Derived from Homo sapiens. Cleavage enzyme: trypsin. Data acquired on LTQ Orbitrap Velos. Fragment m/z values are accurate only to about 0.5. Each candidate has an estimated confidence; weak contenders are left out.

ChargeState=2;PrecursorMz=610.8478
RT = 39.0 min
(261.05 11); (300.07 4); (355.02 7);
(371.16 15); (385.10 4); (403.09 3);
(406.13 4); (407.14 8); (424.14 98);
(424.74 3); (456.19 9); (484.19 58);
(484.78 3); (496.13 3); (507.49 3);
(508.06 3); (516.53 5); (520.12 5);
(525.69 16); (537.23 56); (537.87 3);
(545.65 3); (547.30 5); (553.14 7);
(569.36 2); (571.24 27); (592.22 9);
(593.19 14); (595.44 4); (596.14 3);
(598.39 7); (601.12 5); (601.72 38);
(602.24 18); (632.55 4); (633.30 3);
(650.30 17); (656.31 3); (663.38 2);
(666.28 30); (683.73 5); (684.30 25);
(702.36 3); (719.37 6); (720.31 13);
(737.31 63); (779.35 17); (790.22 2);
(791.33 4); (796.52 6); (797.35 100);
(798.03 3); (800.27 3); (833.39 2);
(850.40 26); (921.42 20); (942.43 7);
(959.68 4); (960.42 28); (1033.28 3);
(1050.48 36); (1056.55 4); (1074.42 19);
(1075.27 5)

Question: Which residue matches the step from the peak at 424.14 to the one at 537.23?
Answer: The residue matching the gap of 113.09 is leucine or isoleucine (L/I), residue mass 113.08.

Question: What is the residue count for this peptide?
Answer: 11 amino acid residues.

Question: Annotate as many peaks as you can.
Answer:
mz,ion
261.05,y2
424.14,y3
537.23,y4
650.30,y5
737.31,y6
850.40,y7
921.42,y8
1050.48,y9
525.69,y9++
300.07,b3
371.16,b4
484.19,b5
571.24,b6
684.30,b7
797.35,b8
960.42,b9
1074.42,b10
406.13,y3-H2O
407.14,y3-NH3
520.12,y4-NH3
633.30,y5-NH3
719.37,y6-H2O
720.31,y6-NH3
833.39,y7-NH3
553.14,b6-H2O
666.28,b7-H2O
779.35,b8-H2O
942.43,b9-H2O
1056.55,b10-H2O
456.19,a5
656.31,a7
601.72,precursor-H2O++
1075.27,b10 iso1

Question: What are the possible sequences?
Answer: AVEALSLIYNK - secure, 99%

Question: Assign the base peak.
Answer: m/z 797.35 is identified as b8, representing the first 8 residues (AVEALSLI), charge 1+.